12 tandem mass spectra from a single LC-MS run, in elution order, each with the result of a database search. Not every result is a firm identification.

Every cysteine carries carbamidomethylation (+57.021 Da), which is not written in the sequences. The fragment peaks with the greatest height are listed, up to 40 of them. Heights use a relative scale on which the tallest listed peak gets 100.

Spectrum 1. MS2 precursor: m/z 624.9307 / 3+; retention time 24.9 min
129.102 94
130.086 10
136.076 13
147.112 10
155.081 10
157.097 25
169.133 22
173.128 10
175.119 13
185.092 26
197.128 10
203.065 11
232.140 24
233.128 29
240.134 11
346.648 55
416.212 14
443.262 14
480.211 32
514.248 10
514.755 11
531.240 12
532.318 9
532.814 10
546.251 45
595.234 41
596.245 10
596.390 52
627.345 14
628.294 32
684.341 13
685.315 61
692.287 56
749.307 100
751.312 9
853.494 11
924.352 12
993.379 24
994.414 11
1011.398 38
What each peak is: 129.102 y1-H2O; 130.086 y1-NH3; 147.112 y1; 346.648 y6++; 416.212 y4-CH4SO; 480.211 y4; 531.240 y5-CH4SO; 595.234 y5; 628.294 y6-CH4SO; 685.315 y7-CH4SO; 692.287 y6; 749.307 y7; 924.352 b8; 993.379 b9-H2O; 1011.398 b9
First choice: FKDSEDSDSIGPDGM(ox)EK, probability 90%

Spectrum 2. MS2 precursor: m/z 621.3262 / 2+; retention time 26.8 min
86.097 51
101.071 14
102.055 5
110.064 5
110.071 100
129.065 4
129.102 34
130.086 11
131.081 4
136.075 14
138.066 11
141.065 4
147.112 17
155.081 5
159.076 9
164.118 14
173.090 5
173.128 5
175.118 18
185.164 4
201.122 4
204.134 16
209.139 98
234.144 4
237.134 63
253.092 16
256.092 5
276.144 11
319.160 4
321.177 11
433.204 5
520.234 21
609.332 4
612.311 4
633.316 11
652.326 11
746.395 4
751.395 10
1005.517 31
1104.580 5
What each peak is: 86.097 immonium L/I; 110.071 immonium H; 129.102 y1-H2O; 130.086 y1-NH3; 131.081 int SA-CO; 141.065 int SA-H2O; 147.112 y1; 159.076 int SA; 173.128 int VT-CO; 201.122 int VT; 204.134 y2; 209.139 a2; 237.134 b2; 319.160 y3; 433.204 y4; 520.234 y5; 609.332 b6; 633.316 y6; 746.395 y7; 1005.517 y10; 1104.580 y11
First choice: HVTSALLSNDGK, probability 99%

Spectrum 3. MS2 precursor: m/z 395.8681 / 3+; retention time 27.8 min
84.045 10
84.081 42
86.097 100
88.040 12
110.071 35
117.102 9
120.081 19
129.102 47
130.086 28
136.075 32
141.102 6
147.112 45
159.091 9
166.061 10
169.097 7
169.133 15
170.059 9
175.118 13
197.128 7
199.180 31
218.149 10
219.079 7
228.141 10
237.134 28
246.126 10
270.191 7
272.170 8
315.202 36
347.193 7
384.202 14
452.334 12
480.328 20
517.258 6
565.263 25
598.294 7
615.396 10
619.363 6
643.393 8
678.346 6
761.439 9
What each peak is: 84.081 immonium K-NH3; 88.040 immonium D; 110.071 immonium H; 120.081 immonium F; 129.102 y1-H2O; 130.086 y1-NH3; 147.112 y1; 218.149 y2; 237.134 b2; 315.202 y3; 384.202 b3; 517.258 y5; 598.294 b5
First choice: VHFVDASDPAK, probability 99%

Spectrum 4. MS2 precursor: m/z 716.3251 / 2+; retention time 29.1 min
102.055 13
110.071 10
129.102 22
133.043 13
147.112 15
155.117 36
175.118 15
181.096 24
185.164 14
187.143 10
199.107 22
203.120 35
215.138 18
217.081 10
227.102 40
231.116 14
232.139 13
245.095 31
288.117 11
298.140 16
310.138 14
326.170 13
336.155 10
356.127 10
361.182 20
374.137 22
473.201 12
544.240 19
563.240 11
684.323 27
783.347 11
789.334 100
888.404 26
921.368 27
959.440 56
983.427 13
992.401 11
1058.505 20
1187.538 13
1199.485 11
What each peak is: 102.055 immonium E; 175.118 y1; 181.096 b2-CH4SO; 199.107 int PE-CO; 217.081 int ES; 227.102 int PE; 232.139 y2; 245.095 b2; 310.138 b3-CH4SO; 326.170 int PEV; 356.127 b3-H2O; 361.182 y3; 374.137 b3; 473.201 b4; 544.240 b5; 563.240 y5; 684.323 parent-CH4SO++; 789.334 y7; 888.404 y8; 959.440 y9; 1058.505 y10
First choice: M(ox)PEVAVPESDEGR, probability 99%

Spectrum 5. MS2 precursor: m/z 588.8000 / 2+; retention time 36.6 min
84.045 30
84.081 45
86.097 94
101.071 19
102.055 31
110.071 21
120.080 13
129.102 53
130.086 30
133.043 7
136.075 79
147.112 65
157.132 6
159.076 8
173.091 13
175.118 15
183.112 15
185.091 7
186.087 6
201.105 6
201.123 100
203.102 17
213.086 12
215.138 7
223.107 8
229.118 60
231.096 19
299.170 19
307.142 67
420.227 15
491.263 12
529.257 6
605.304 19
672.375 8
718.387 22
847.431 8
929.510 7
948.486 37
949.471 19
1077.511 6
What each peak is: 84.045 immonium E-H2O; 84.081 immonium K-NH3; 86.097 immonium L/I; 102.055 immonium E; 129.102 y1-H2O; 130.086 y1-NH3; 133.043 immonium C(cam); 147.112 y1; 186.087 int NA; 201.123 a2; 203.102 int ET-CO; 213.086 int ET-H2O; 229.118 b2; 231.096 int ET; 299.170 int LNA; 307.142 y2; 420.227 y3; 491.263 y4; 605.304 y5; 718.387 y6; 847.431 y7; 948.486 y8; 1077.511 y9
First choice: VETELNAICK, probability 99%

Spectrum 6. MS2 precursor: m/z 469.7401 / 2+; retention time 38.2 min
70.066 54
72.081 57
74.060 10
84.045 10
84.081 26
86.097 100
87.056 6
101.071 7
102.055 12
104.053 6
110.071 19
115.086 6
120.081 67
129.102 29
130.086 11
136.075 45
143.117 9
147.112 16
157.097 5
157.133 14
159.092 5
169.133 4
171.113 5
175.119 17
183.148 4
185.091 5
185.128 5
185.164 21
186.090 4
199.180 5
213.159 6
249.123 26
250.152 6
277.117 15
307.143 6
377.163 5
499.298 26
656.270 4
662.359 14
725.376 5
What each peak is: 70.066 immonium P; 84.045 immonium E-H2O; 86.097 immonium L/I; 87.056 immonium N; 102.055 immonium E; 120.081 immonium F; 136.075 immonium Y; 175.119 y1; 249.123 a2; 250.152 y4++; 277.117 b2; 499.298 y4; 662.359 y5
First choice: FEYPINR, probability 90%

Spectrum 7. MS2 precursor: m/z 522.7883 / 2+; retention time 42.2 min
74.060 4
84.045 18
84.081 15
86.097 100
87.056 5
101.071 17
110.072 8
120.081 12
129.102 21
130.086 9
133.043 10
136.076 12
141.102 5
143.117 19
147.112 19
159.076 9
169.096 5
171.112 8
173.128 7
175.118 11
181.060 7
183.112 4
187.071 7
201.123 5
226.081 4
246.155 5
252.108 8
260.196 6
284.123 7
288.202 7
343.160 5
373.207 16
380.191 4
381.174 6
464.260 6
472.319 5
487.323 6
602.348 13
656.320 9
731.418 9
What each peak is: 84.045 immonium Q-NH3; 84.081 immonium K-NH3; 86.097 immonium L/I; 87.056 immonium N; 101.071 a1; 129.102 y1-H2O; 130.086 y1-NH3; 147.112 y1; 226.081 b2-NH3; 260.196 y2; 343.160 int DLN; 487.323 y4; 602.348 y5
First choice: QNSIDLNLK, probability 99%

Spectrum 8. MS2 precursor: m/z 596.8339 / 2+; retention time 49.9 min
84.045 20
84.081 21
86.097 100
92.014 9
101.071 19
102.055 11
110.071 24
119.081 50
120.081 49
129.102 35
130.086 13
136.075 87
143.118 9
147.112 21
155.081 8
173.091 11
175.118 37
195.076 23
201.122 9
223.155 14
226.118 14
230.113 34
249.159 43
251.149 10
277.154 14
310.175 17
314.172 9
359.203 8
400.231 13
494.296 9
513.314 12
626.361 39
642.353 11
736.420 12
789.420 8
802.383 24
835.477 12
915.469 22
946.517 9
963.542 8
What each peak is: 84.045 immonium E-H2O; 84.081 immonium K-NH3; 86.097 immonium L/I; 101.071 immonium Q; 102.055 immonium E; 129.102 y1-H2O; 130.086 y1-NH3; 136.075 immonium Y; 147.112 y1; 230.113 b2; 310.175 y2; 314.172 int IEA; 494.296 y4; 736.420 y6; 946.517 y8-NH3; 963.542 y8
First choice: TQQVIEALYK, probability 99%

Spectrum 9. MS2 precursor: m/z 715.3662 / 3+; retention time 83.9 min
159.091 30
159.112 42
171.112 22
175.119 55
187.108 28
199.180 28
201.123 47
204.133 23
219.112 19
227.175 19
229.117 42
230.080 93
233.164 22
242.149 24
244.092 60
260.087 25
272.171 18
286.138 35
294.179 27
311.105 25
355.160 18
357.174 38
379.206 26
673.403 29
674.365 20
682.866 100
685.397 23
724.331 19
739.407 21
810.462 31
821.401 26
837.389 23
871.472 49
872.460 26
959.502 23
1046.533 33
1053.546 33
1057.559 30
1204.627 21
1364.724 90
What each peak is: 175.119 y1; 311.105 b2; 357.174 int DQL; 673.403 y6; 682.866 y12++; 739.407 y13++; 810.462 y7; 1053.546 y9; 1364.724 y12
First choice: YM(ox)DQLLPTLNEHLNSLAR, probability 90%

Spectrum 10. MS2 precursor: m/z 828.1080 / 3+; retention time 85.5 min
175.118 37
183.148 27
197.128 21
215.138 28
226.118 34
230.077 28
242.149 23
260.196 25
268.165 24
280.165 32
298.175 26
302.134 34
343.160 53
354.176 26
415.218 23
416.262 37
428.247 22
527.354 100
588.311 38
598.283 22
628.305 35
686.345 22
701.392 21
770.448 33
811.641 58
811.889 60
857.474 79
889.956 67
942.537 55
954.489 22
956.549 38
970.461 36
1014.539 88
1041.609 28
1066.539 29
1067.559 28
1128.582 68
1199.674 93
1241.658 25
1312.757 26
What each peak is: 260.196 y2; 268.165 int PAV; 280.165 int TPV-H2O; 298.175 int TPV; 343.160 int GSTP; 428.247 int LQVS; 527.354 y5; 686.345 b7; 770.448 y8; 857.474 y9; 956.549 y10; 970.461 b11-H2O; 1067.559 y11-NH3; 1241.658 parent++
First choice: IAAGEMLGGSTPVTLQVSGADPAVLK, probability 60%

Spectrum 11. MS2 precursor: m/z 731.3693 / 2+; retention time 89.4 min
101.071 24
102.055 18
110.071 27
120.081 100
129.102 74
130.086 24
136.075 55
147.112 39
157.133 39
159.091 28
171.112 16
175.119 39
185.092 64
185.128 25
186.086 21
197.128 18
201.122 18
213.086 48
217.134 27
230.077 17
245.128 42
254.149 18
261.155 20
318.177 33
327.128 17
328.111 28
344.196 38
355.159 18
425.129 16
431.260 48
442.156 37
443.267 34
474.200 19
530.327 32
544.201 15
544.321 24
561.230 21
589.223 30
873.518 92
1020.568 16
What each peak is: 120.081 immonium F; 129.102 y1-H2O; 130.086 y1-NH3; 147.112 y1; 171.112 int LG; 185.092 a2; 213.086 b2; 217.134 int FP-CO; 230.077 int DN; 245.128 int FP; 261.155 y2; 318.177 y3; 327.128 int PDN; 328.111 b3; 344.196 int PFV; 425.129 b4-NH3; 431.260 y4; 442.156 b4; 443.267 int PFVV; 474.200 int PDNF; 530.327 y5; 561.230 a5; 589.223 b5; 873.518 y8
First choice: DPDNFPFVVLGNK, probability 99%

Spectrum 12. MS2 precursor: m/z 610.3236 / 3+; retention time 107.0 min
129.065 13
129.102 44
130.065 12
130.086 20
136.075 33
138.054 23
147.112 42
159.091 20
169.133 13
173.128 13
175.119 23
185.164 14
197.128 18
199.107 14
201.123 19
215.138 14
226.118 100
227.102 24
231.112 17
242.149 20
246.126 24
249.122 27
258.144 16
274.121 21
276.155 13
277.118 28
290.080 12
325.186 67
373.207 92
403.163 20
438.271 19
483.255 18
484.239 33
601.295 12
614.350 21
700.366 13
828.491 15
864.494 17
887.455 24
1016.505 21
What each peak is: 129.102 y1-H2O; 130.086 y1-NH3; 147.112 y1; 249.122 a2; 258.144 y2-H2O; 276.155 y2; 277.118 b2; 325.186 int VPQ; 373.207 y3; 403.163 int IEC; 438.271 int PQVI; 483.255 y4-H2O; 484.239 y4-NH3; 601.295 b5; 614.350 y5; 700.366 b6; 887.455 y7; 1016.505 y8
First choice: EFVPQVIECILQPEK, probability 99%

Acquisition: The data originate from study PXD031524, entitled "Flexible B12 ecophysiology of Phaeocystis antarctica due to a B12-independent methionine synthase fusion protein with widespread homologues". Sample source (organism): Phaeocystis antarctica. Proteins were subjected to digestion with trypsin. Spectra from Q Exactive.